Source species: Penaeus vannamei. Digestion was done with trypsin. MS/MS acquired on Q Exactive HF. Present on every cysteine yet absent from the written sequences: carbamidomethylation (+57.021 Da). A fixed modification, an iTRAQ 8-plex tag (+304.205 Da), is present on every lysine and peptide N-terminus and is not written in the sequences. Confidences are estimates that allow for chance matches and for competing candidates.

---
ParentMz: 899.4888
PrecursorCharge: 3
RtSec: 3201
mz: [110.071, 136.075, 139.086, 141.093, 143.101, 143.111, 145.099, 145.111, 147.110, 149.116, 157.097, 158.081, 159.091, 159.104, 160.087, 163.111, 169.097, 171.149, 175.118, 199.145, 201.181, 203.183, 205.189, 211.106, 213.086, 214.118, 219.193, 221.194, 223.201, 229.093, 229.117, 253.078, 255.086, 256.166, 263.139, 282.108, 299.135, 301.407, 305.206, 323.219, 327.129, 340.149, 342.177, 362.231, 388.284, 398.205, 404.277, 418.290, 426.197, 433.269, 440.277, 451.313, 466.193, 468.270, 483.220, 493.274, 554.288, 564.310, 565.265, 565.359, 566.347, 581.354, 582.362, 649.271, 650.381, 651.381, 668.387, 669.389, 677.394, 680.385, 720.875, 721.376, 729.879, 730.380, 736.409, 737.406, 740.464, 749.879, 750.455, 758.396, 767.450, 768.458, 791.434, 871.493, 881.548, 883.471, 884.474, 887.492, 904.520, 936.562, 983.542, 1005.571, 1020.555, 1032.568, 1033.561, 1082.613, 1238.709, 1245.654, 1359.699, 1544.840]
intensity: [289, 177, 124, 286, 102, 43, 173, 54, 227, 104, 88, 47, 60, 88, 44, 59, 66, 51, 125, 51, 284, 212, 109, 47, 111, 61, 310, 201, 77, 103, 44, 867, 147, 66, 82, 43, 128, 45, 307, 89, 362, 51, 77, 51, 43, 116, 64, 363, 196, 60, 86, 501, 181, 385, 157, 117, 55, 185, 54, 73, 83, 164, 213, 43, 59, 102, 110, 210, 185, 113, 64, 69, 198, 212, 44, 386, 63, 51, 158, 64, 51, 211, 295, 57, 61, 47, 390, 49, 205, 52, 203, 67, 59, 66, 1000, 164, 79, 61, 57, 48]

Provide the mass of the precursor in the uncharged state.
2695.445 Da, i.e. (m/z − 1.00728) × 3.

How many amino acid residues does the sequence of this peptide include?
A total of 20 residues.

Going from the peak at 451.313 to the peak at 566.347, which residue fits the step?
Difference 115.034, in line with aspartate (D) (residue mass 115.027).

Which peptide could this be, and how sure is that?
GMALNLEPDNVGVVVFGNDK
Chance of being right: 99%

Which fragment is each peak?
256.166 is VGV internal; 327.129 is PDN internal; 362.231 is b1; 426.197 is PDNV internal; 451.313 is y1; 483.220 is PDNVG internal; 493.274 is b2; 564.310 is b3; 566.347 is y2; 669.389 is y10^2+; 677.394 is b4; 680.385 is y3; 737.406 is y4; 791.434 is b5; 884.474 is y5; 887.492 is b6-17; 904.520 is b6; 983.542 is y6; 1005.571 is a7; 1033.561 is b7; 1082.613 is y7; 1238.709 is y9; 1245.654 is b9; 1359.699 is b10